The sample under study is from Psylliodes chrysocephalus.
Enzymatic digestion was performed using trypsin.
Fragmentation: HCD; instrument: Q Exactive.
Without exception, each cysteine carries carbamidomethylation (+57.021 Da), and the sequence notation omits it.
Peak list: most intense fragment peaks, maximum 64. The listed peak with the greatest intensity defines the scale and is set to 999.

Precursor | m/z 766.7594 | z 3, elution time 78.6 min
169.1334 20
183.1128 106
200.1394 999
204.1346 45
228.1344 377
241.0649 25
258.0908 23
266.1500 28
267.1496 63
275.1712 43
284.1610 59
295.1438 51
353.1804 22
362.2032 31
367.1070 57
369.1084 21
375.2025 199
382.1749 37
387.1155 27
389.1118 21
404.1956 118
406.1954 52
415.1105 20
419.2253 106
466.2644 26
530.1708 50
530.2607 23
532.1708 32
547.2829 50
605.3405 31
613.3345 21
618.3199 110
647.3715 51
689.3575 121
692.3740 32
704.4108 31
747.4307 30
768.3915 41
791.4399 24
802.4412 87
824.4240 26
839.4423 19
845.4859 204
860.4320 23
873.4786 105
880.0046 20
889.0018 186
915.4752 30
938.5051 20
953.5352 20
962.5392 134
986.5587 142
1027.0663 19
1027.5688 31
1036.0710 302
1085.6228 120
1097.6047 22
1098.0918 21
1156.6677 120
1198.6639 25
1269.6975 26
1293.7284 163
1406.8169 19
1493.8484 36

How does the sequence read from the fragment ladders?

The precursor appears at m/z 766.7594 with charge 3+; its neutral mass is 2297.256 Da.

Take water plus a proton (19.018) as the start and read the y series from the C-terminus:
y2 204.1346: +185.1168 = a gap (could be G + K, in either order)
y3 275.1712: +71.0366 = A
y4 362.2032: +87.0320 = S
y5 419.2253: +57.0221 = G
y6 547.2829: +128.0576 = Q
y7 618.3199: +71.0370 = A
y8 689.3575: +71.0376 = A
y9 802.4412: +113.0837 = L/I
y10 873.4786: +71.0374 = A
y11 986.5587: +113.0801 = L/I
y12 1085.6228: +99.0641 = V
y13 1156.6677: +71.0449 = A
y14 1293.7284: +137.0607 = H
y15 1406.8169: +113.0885 = L/I
y16 1493.8484: +87.0315 = S
Taking the last y ion from MH+ leaves 804.42 = an unassigned stretch

b ladder, starting at 1.007 for a proton, read from the N-terminus:
b2 228.1344: +227.1271 = a gap (could be A + R, or L/I + N, or Q + V, in either order)
b3 375.2025: +147.0681 = F

Joining the ladders at b 375.2025 and y 1493.8484: 430.22 = an unassigned stretch

What the steps support is [227.1271]F[430.22]SLHAVLALAAQGSA[185.1168]; they leave the rest open. Read L as L or I.

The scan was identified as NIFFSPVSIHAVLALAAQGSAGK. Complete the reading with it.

The gap of 227.1271 is NI, calculated 227.127.
The gap of 430.22 is FSPV, calculated 430.222.
The gap of 185.1168 is GK, calculated 185.116.
Peptide mass: 2297.253 Da (calculated).

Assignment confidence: 99%
Ion assignments:
mz,ion
200.1394,a(2)
204.1346,y(2)
228.1344,b(2)
266.1500,int(SPV-18)
267.1496,int(FF-28)
275.1712,y(3)
284.1610,int(SPV)
295.1438,int(FF)
362.2032,y(4)
375.2025,b(3)
382.1749,int(FFS)
419.2253,y(5)
530.2607,y(6)-17
547.2829,y(6)
605.3405,int(PVSIHA)
618.3199,y(7)
647.3715,y(14)^2+
689.3575,y(8)
747.4307,y(16)^2+
802.4412,y(9)
845.4859,y(18)^2+
873.4786,y(10)
880.0046,y(19)-18^2+
889.0018,y(19)^2+
953.5352,y(20)-18^2+
962.5392,y(20)^2+
986.5587,y(11)
1027.0663,y(21)-18^2+
1027.5688,y(21)-18^2+ M+1
1036.0710,y(21)^2+
1085.6228,y(12)
1156.6677,y(13)
1293.7284,y(14)
1406.8169,y(15)
1493.8484,y(16)